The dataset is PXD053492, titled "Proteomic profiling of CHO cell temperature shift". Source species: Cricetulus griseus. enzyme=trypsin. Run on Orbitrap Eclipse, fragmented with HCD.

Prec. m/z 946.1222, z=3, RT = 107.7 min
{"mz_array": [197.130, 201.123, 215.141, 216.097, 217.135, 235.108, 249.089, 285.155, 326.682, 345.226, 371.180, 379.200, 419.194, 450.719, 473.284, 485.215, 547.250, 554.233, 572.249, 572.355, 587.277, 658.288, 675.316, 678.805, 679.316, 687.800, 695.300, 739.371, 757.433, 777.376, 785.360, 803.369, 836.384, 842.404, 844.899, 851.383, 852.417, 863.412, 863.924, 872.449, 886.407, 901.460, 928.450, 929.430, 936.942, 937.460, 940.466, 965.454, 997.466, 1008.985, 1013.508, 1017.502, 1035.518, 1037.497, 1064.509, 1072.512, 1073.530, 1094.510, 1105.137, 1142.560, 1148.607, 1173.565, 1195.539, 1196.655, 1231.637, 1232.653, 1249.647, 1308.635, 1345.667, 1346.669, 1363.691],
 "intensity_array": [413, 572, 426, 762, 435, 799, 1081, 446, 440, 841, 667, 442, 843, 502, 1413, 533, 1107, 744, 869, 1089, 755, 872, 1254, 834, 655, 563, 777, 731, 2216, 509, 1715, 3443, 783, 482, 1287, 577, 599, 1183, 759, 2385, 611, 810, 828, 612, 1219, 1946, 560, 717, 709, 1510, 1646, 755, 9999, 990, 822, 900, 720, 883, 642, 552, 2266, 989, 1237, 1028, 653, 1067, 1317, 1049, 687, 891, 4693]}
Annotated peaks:
345.226,y3+
473.284,y4+
572.355,y5+
757.433,y7+
872.449,y8+
1035.518,y9+
1148.607,y10+
1249.647,y11+
1363.691,y12+
1017.502,y18++
249.089,b2+
419.194,b4+
547.250,b5+
675.316,b6+
803.369,b7+
1013.508,b9+
1231.637,y11-H2O+
1345.667,y12-H2O+
1346.669,y12-NH3+
1008.985,y18-NH3++
1072.512,y19-H2O++
658.288,b6-NH3+
739.371,b7-CH4SO+
785.360,b7-H2O+
940.466,prec-NH3+++
216.097,internal NT
285.155,internal NAV
485.215,internal PLC[Carbamidomethyl]N
572.249,internal PLC[Carbamidomethyl]NS
Possible identities:
1. M[Oxidation]TGLQQQPLC[Carbamidomethyl]NSVNTIYDNAVQGLR	99%
Mods: oxidation on M1 and carbamidomethylation on C10
Formula: C118H194N36O41S2
Calculated monoisotopic mass: 2835.3644 Da
Order not shown by the fragments: M1-T2, G3-L4, P8-L9, C10-V13, N19-A20, G23-R25